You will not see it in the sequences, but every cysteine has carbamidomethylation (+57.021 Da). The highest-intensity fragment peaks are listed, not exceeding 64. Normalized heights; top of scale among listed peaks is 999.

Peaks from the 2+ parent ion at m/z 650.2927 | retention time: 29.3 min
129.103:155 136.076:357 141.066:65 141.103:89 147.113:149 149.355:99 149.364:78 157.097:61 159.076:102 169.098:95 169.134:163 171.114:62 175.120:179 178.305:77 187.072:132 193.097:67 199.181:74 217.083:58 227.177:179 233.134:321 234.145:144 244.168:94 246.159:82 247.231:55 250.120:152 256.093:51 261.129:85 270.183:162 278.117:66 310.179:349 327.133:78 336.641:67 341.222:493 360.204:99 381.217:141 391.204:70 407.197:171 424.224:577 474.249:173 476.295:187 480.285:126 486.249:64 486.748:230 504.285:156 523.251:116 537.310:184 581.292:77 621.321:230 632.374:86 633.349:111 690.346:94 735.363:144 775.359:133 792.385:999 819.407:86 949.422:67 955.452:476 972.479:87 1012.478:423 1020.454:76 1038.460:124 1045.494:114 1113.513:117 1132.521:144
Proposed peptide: ADTGYGNFNNAR, confident
PTMs: none
Chemical formula: C54H78N18O20
Calculated monoisotopic mass: 1298.5640 Da
Mass error: +5.3 ppm
Precursor neutral mass: 1298.571 Da
Order not fixed by the main ion series: A1-D2
Annotated peaks: 136.076 -> imm. Y, 159.076 -> a2+, 175.120 -> y1+, 187.072 -> b2+, 246.159 -> y2+, 278.117 -> GYG internal, 327.133 -> b4-H2O+, 360.204 -> y3+, 474.249 -> y4+, 621.321 -> y5+, 735.363 -> y6+, 775.359 -> y7-NH3+, 792.385 -> y7+, 955.452 -> y8+, 1012.478 -> y9+, 1113.513 -> y10+

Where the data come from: Cleavage enzyme: trypsin. The instrument in this experiment was Orbitrap Fusion Lumos.